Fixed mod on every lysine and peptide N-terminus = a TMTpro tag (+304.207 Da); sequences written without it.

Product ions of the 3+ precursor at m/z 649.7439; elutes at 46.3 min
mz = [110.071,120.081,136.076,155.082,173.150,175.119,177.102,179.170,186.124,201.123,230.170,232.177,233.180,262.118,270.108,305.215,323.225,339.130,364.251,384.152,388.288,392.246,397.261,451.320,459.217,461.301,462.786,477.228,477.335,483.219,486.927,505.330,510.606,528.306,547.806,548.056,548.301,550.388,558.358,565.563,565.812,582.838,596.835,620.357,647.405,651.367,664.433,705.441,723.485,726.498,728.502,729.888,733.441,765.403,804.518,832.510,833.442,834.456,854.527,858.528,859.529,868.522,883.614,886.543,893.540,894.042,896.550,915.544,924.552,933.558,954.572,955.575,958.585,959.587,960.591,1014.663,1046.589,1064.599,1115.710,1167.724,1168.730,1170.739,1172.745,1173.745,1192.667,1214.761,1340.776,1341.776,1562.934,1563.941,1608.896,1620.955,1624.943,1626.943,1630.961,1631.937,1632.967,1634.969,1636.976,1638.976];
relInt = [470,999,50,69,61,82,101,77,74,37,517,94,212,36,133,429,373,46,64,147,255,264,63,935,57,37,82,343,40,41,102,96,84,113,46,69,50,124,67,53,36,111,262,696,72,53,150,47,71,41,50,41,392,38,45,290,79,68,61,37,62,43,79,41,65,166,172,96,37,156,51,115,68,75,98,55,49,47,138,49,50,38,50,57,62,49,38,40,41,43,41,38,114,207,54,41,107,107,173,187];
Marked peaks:
- cleaved tag, 305.215
- a1, 364.251
- b1, 392.246
- y1, 451.320
- a2, 477.335
- b2, 505.330
- y4^2, 558.358
- b3, 620.357
- y6^2, 664.433
- b4, 733.441
- a5, 804.518
- b5, 832.510
- y2, 883.614
- b6-H2O, 915.544
- b6, 933.558
- y3, 1014.663
- b7-H2O, 1046.589
- b7, 1064.599
- y4, 1115.710
Leading candidate: SLDLVTMKK 0.99
Monoisotopic mass: 1946.2056 Da; Precursor error: +2.2 ppm; Explained intensity: 32%; Cleavages seen: 8 of 8; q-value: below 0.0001; Order taken from the database: none

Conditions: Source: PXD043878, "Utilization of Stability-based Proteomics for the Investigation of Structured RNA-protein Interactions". Origin (species): Homo sapiens. Experimental condition: strain: LNCaP; material: nuclear lysate. Protease: trypsin. Which instrument and fragmentation? Orbitrap Exploris 480 and HCD.